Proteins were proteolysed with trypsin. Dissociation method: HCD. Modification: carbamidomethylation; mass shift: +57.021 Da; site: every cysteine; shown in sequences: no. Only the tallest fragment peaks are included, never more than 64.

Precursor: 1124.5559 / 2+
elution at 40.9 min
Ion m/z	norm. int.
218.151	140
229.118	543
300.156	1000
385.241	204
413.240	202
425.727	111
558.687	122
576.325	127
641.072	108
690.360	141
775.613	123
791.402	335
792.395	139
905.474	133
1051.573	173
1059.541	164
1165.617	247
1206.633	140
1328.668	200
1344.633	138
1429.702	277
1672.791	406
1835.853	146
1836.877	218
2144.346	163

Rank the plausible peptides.
  VEAIYDQTYNFLTNMNLAK, 99%

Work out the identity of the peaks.
y2 = 218.151, b2 = 229.118, b3 = 300.156, b4 = 413.240, y5 = 576.325, y6 = 690.360, y7 = 791.402, y9 = 1051.573, y10 = 1165.617, y11 = 1328.668, b11 = 1344.633, y12 = 1429.702, b14 = 1672.791, y15 = 1835.853

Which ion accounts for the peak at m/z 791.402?
m/z 791.402 is y7: the last 7 residues (TNMNLAK), charge 1+.

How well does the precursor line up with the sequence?
Error +4.0 ppm vs. calculated m/z 1124.5514.

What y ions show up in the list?
y2, y5, y6, y7, y9, y10, y11, y12 and y15.